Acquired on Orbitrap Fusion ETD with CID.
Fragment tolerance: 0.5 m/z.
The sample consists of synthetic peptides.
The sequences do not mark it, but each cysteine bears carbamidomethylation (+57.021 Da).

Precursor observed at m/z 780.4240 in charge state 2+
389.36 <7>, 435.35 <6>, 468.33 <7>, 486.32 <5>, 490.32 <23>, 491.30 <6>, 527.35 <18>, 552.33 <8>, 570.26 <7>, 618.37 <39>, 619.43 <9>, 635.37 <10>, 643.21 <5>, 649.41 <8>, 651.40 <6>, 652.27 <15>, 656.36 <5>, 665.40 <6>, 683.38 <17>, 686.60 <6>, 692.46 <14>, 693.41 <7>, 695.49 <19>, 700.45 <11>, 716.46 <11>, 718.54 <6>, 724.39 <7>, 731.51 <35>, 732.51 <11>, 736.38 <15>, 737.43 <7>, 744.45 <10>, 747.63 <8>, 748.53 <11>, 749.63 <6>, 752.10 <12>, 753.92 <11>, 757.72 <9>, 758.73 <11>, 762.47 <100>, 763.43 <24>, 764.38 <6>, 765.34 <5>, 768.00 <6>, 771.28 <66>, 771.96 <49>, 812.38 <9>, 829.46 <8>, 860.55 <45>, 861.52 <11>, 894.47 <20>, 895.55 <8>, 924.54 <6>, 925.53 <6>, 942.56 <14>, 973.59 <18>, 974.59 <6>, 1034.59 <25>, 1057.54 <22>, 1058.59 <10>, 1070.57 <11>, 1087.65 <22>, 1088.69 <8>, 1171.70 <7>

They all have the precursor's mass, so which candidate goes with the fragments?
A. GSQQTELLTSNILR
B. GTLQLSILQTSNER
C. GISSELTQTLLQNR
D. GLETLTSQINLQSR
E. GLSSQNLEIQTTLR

The answer is E.

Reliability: 0.99
Peaks accounted for: {"771.28": "prec-H2O++", "860.55": "y(7)", "618.37": "y(5)", "731.51": "y(6)", "490.32": "y(4)", "1087.65": "y(9)", "695.49": "y(12)++", "973.59": "y(8)", "683.38": "b(7)-NH3", "942.56": "b(9)", "752.10": "y(13)++", "861.52": "y(7) isotope", "1070.57": "b(10)", "700.45": "b(7)", "732.51": "y(6) isotope", "812.38": "b(8)-NH3", "619.43": "y(5) isotope", "1088.69": "y(9) isotope", "829.46": "b(8)", "389.36": "y(3)", "1171.70": "b(11)", "570.26": "b(6)-NH3", "924.54": "b(9)-H2O", "974.59": "y(8) isotope", "491.30": "y(4) isotope"}